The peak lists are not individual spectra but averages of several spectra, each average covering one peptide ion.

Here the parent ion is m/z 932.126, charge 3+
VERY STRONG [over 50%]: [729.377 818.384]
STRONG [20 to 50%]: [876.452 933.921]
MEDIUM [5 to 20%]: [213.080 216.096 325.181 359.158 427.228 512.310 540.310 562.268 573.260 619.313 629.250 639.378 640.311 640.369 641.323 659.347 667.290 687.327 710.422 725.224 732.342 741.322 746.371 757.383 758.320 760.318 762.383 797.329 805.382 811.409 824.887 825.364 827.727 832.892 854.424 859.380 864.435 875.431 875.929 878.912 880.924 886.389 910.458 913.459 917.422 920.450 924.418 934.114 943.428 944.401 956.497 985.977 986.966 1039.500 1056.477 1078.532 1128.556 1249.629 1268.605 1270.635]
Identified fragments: 729.377 = y6; 876.452 = y7; 1039.500 = y8; 1056.477 = b11; 746.371 = y13-18^2; 1268.605 = y11; 758.320 = b7; 427.228 = internal QQIG; 216.096 = b2; 562.268 = y9-17^2; 886.389 = b9
Candidate peptides:
1. TNVQEGEAGGITQQIGATYFPTENIR: 90%
Modified residues: none
Formula: C120H188N34O43

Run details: The sample was taken from Zea mays. Acquired with CID fragmentation.